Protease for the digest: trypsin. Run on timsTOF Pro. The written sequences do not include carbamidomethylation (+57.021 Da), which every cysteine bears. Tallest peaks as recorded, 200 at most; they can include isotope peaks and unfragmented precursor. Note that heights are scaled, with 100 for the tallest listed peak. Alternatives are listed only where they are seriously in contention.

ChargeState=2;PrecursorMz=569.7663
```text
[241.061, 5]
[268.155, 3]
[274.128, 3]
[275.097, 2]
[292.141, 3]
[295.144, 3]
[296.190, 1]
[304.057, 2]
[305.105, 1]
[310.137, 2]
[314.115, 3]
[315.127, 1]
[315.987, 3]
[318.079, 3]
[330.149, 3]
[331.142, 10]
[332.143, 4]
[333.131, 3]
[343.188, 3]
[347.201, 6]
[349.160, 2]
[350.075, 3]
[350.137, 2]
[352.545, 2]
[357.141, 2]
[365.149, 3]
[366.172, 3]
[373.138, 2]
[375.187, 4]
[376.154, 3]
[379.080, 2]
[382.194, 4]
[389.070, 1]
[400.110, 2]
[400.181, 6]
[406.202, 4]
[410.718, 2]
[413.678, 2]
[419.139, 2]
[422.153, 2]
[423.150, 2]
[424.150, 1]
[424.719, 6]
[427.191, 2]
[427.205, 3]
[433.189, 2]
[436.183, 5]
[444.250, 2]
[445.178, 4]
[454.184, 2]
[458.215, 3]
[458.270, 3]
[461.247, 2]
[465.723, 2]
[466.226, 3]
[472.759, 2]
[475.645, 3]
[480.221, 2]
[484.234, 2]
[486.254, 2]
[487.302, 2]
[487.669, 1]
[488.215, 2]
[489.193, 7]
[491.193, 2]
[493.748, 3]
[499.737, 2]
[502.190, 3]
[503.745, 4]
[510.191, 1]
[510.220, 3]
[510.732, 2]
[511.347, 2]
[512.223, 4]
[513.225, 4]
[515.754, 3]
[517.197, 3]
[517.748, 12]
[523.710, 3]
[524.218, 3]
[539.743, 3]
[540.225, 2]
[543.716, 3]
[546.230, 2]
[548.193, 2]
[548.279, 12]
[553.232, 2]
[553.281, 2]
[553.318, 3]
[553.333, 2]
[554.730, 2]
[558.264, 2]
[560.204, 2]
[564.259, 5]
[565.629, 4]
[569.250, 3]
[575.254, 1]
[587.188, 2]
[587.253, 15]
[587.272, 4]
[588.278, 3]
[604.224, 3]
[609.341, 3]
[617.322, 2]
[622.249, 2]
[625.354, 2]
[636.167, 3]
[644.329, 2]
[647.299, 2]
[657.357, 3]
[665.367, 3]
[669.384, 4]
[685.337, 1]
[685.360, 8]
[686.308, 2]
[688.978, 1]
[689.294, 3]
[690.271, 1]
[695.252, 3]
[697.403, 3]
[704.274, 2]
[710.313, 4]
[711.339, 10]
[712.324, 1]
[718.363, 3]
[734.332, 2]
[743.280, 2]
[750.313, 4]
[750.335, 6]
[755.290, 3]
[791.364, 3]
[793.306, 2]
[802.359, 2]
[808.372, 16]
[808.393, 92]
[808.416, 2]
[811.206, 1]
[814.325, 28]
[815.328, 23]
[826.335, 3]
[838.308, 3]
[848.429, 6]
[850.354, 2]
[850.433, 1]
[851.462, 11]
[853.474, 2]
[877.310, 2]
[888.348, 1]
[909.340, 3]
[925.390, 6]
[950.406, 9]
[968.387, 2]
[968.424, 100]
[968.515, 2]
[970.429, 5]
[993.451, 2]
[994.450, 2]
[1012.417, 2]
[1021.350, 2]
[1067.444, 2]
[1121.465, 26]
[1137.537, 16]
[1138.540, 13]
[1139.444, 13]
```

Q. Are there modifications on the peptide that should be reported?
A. No, none to report.

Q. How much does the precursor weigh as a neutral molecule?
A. Neutral mass: 1137.518 Da; formula: (m/z − 1.00728) × 2.

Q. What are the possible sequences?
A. AVCPYSNATR (99%)

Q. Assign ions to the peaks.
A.
  331.142 b3
  332.143 b3 M+1
  347.201 y3
  436.183 int. YSNA
  461.247 y4
  548.279 y5
  711.339 y6
  791.364 y7-NH3
  808.393 y7
  950.406 y8-H2O
  968.424 y8